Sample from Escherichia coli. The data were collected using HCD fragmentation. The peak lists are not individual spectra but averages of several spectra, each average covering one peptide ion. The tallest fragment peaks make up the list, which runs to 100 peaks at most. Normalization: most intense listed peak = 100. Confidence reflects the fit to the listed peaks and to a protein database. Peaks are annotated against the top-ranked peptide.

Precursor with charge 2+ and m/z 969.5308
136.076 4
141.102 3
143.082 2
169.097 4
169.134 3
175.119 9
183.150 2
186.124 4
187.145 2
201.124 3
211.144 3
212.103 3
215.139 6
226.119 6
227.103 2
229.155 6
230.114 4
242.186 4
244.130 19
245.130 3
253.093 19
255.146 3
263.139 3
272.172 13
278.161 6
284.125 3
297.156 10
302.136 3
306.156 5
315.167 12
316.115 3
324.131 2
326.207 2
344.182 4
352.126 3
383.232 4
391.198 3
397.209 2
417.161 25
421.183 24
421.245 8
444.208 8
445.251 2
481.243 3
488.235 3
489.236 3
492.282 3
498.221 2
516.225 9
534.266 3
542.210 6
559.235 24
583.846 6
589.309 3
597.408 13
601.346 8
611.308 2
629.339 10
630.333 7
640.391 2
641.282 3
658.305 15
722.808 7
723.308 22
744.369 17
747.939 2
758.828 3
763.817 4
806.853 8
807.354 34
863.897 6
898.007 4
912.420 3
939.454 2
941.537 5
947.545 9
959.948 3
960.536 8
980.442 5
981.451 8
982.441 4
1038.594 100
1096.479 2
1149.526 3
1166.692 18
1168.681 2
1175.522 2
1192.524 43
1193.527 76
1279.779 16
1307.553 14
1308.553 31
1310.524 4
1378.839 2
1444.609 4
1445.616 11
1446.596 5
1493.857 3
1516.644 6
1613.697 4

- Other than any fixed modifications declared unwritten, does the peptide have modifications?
  Yes, specifically carboxylation on E4.

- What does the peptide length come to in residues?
  It contains 18 residues.

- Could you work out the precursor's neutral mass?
  1937.047 Da. Working: subtract the proton mass 1.00728 from the m/z, then multiply by 2.

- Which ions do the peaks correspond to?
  {"y1 +R": 175.12, "y2 +P": 272.17, "y5 +ILV": 597.41, "y9": 941.54, "y10 +P": 1038.59, "y11 +K": 1166.69, "y11^2": 583.85, "y12 +L": 1279.78, "y12^2": 640.39, "y13 +V": 1378.84, "y14 +D": 1493.86, "b2 +VT": 201.12, "y2-NH3": 255.15, "b5-H2O": 542.21, "b6-H2O": 641.28, "prec-H2O^2": 960.54, "int(GTA-H2O)": 212.10, "int(GTA)": 230.11}

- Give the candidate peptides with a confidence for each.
  VTAE[+43.9898]DVLKPGTADILVPR (confidence 99%)

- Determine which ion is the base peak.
  The ion y10 accounts for m/z 1038.594: the last 10 residues (PGTADILVPR), charge 1+.